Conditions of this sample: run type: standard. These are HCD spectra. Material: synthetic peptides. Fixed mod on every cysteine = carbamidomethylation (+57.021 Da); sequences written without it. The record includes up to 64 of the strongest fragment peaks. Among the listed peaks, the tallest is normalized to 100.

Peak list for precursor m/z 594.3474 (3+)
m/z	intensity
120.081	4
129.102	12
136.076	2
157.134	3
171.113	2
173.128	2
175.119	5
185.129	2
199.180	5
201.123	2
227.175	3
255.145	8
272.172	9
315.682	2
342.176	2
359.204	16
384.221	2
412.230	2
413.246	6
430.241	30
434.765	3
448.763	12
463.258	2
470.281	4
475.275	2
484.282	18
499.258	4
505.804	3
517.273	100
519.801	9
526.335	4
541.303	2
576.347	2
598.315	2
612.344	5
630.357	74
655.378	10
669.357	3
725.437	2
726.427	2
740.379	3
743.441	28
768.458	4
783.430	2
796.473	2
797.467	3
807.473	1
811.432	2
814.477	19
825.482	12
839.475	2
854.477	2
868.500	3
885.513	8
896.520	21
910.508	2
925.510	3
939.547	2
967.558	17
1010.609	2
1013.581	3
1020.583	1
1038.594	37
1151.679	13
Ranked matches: {"KVAGGLELGAAALLSASPR": "secure"}
Modifications: none; Formula: C78H137N23O24; Monoisotopic mass: 1780.0207 Da
Matched peaks:
120.081	4	?
129.102	12	?
136.076	2	?
157.134	3	internal AL-CO
171.113	2	internal VA
173.128	2	internal LS-CO
175.119	5	y1
185.129	2	internal AL
199.180	5	internal LL-CO
201.123	2	internal LS
227.175	3	internal LL
255.145	8	y2-NH3
272.172	9	y2
315.682	2	y6 2+
342.176	2	y3-NH3
359.204	16	y3
384.221	2	?
412.230	2	y4-H2O
413.246	6	b5
430.241	30	y4
434.765	3	?
448.763	12	b10 2+
463.258	2	?
470.281	4	?
475.275	2	b11-H2O 2+
484.282	18	b11 2+
499.258	4	y5-H2O
505.804	3	?
517.273	100	y5
519.801	9	b12 2+
526.335	4	b6
541.303	2	?
576.347	2	b13 2+
598.315	2	?
612.344	5	y6-H2O
630.357	74	y6
655.378	10	b7
669.357	3	?
725.437	2	y7-H2O
726.427	2	?
740.379	3	?
743.441	28	y7
768.458	4	b8
783.430	2	?
796.473	2	y8-H2O
797.467	3	?
807.473	1	b9-H2O
811.432	2	?
814.477	19	y8
825.482	12	b9
839.475	2	?
854.477	2	?
868.500	3	?
885.513	8	y9
896.520	21	b10
910.508	2	?
925.510	3	?
939.547	2	?
967.558	17	b11
1010.609	2	?
1013.581	3	y11
1020.583	1	b12-H2O
1038.594	37	b12
1151.679	13	b13